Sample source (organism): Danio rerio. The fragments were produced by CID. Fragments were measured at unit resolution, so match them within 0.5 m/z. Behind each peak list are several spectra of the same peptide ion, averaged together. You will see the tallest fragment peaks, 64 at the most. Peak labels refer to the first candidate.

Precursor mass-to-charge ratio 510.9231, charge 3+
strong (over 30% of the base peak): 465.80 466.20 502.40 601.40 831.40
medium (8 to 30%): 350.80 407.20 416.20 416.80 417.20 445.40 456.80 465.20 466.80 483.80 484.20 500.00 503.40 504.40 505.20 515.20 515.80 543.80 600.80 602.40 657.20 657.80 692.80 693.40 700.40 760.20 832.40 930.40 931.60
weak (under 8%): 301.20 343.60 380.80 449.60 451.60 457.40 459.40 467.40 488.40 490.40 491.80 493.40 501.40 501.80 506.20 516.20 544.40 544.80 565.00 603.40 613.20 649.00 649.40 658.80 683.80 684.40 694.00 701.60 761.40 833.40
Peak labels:
445.40 → y4
502.40 → y5 +G
601.40 → y6 +V
301.20 → y6++
700.40 → y7 +V
350.80 → y7++
613.20 → b6
760.20 → b7 +F
380.80 → b7++
831.40 → b8 +A
416.20 → b8++
930.40 → b9 +V
465.80 → b9++
515.20 → b10++ +V
543.80 → b11++ +G
600.80 → b12++ +N
692.80 → b14++ +LA
407.20 → b8-H2O++
456.80 → b9-H2O++
505.20 → parent-H2O+++
503.40 → y5 iso1
602.40 → y6 iso1
701.60 → y7 iso1
832.40 → b8 iso1
931.60 → b9 iso1
ID: HSADSDFAVVGNLAK (prob. 99%)
PTMs: none
Calculated monoisotopic mass: 1529.7474 Da
Intensity explained: 61%
Cleavages seen: 8 of 14
Residues the ladder does not order: H1-D6, L13-A14